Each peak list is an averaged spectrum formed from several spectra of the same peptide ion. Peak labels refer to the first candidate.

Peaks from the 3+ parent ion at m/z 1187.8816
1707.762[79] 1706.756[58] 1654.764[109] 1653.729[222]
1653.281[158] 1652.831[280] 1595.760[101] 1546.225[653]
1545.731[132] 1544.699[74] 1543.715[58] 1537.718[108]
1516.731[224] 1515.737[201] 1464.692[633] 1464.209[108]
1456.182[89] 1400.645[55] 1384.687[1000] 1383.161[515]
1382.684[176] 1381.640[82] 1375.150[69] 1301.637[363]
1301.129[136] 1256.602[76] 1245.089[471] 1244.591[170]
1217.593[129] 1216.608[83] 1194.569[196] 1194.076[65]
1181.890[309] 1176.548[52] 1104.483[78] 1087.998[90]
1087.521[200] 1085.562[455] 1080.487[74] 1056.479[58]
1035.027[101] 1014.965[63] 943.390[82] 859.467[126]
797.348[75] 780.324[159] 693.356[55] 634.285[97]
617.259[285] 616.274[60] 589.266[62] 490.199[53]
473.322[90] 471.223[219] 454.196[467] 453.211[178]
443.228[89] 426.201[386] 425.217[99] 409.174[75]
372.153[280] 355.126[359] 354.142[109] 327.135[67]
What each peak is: 327.135 internal YY, 354.142 b3-H2O, 355.126 b3-NH3, 372.153 b3, 426.201 internal VYY, 443.228 a4, 453.211 b4-H2O, 454.196 b4-NH3, 471.223 b4, 473.322 y4, 490.199 internal YYY, 589.266 internal VYYY, 616.274 b5-H2O, 617.259 b5-NH3, 634.285 b5, 780.324 b6-NH3, 797.348 b6, 859.467 y8, 943.390 b7-NH3, 1014.965 b16-H2O 2+, 1056.479 b8-NH3, 1080.487 b17-H2O 2+, 1085.562 y10, 1181.890 precursor-H2O 3+, 1194.569 y21 2+, 1216.608 y11, 1245.089 y22 2+, 1301.637 y23 2+, 1383.161 y24 2+, 1384.687 y13, 1456.182 y25-NH3 2+, 1464.692 y25 2+, 1515.737 y14, 1516.731 y14 isotope, 1537.718 y26-NH3 2+, 1546.225 y26 2+, 1595.760 y27 2+
ID: QENVYYYITTLN(deam)ENYHMPAMPEGAEEGIRK, 50%; or QENVYYYITTLNEN(deam)YHMPAMPEGAEEGIRK, 50%
The peaks do not settle the modification site.
From protein: Pyruvate dehydrogenase E1 component (aceE, P0AFG8)
Protein positions: 683-712
Species: Escherichia coli

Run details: In terms of species, the sample is from Escherichia coli. Fragmentation used: HCD.